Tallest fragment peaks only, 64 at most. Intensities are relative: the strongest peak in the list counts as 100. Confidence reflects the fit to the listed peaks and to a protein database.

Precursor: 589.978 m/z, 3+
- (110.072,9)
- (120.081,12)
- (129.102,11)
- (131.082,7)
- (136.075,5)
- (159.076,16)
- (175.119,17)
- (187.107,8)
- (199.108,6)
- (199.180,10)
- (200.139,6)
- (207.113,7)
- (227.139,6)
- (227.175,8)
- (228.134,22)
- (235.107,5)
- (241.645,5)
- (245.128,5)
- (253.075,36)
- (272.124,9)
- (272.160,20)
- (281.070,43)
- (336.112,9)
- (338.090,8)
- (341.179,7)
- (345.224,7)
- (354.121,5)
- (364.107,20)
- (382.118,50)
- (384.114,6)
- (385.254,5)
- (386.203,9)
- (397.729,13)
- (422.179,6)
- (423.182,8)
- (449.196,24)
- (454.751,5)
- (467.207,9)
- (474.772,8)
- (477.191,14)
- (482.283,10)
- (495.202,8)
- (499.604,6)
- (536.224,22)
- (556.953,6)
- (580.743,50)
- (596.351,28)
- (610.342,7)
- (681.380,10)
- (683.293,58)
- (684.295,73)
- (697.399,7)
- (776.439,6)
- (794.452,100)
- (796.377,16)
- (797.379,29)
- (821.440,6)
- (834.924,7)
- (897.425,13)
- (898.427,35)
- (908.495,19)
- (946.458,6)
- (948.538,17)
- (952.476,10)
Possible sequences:
* VGDFGDKTPGLAQHGIR (secure)
Formula: C77H122N24O24
Monoisotopic mass: 1766.9064 Da
Bonds covered: 8 of 16
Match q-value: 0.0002
Protein match: CCT-theta (A0A0F7SXH2)
Taxon: Phaffia rhodozyma
Measured neutral mass: 1766.912 Da
Residues the ladder does not order: G2-D3, F4-T8, P9-L11, G15-I16
Matched peaks: 175.119 = y_1 +R; 345.224 = y_3 +GI; 482.283 = y_4 +H; 241.645 = y_4++; 610.342 = y_5 +Q; 681.380 = y_6 +A; 948.538 = y_9 +PGL; 474.772 = y_9++; 499.604 = y_14+++; 834.924 = y_16++ +GD; 556.953 = y_16+++; 272.124 = b_3 +VGD; 129.102 = a_2; 110.072 = H immonium; 120.081 = F immonium
Probably mixed in: SALNPTPNPLR/2 at m/z 590.33, with 159.076 = b_2; 272.160 = b_3; 385.254 = y_3; 386.203 = b_4; 596.351 = y_5; 697.399 = y_6; 794.452 = y_7; 908.495 = y_8

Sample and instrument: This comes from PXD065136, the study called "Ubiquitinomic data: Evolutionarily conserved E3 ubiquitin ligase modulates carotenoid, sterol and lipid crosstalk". Material from Phaffia rhodozyma was analysed. Peptides were produced with trypsin as the protease. The instrument in this experiment was Q Exactive HF-X; ions were fragmented by HCD.